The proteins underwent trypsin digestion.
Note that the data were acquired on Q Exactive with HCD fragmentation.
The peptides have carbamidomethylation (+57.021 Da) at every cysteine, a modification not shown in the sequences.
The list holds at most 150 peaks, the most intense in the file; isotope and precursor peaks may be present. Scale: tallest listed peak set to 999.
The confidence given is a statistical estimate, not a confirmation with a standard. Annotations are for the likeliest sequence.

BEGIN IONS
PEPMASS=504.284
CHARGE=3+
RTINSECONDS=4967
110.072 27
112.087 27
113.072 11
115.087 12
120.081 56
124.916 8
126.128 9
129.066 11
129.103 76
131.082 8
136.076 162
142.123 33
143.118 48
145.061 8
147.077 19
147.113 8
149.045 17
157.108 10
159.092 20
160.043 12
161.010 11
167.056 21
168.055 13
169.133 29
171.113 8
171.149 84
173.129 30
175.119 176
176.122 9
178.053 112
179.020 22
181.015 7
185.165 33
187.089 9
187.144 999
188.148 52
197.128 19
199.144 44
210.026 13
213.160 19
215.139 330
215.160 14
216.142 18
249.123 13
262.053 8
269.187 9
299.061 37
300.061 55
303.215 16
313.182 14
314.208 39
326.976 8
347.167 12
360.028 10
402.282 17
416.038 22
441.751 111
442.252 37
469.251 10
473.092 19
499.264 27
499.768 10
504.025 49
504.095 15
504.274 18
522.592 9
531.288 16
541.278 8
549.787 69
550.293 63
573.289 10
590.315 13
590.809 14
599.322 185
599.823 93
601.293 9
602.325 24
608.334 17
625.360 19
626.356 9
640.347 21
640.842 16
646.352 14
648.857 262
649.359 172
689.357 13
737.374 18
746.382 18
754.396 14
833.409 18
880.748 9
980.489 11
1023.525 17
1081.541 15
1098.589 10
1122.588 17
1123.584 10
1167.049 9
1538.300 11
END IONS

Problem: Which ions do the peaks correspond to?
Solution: 187.144 [a2], 215.139 [b2], 648.857 [y10^2], 599.322 [y9^2], 175.119 [y1], 649.359 [y10^2+i], 441.751 [y6^2], 599.823 [y9^2+i], 171.149 [internal-VV-CO], 549.787 [y8^2], 550.293 [y8^2+i], 120.081 [imm(F)], 188.148 [a2+i], 199.144 [internal-VV], 314.208 [b3], 442.252 [y6^2+i], 185.165 [internal-LV-CO], 499.264 [y7^2], 112.087 [imm(R-NH3)], 640.347 [y10-NH3^2], 213.160 [internal-LV], 625.360 [y4], 197.128 [b2-H2O], 216.142 [b2+i], 737.374 [y5-NH3], 608.334 [y4-NH3], 1081.541 [y8-NH3], 313.182 [y4^2], 754.396 [y5], 590.315 [y9-H2O^2], 980.489 [y7-NH3], 157.108 [y1-H2O], 499.768 [y7^2+i], 176.122 [y1+i], 541.278 [y8-NH3^2]

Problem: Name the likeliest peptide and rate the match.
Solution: TLVVTDKEFFRR (prob. 0.99)

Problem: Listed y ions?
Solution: y1, y4, y5, y6, y7, y8, y9 and y10.

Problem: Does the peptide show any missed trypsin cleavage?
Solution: Missed cleavages: 2; C-terminal to K7 and R11.

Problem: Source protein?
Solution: Uncharacterized protein (LtaPh_1405600, A0A640KBY1, Leishmania tarentolae), residues 78 to 89.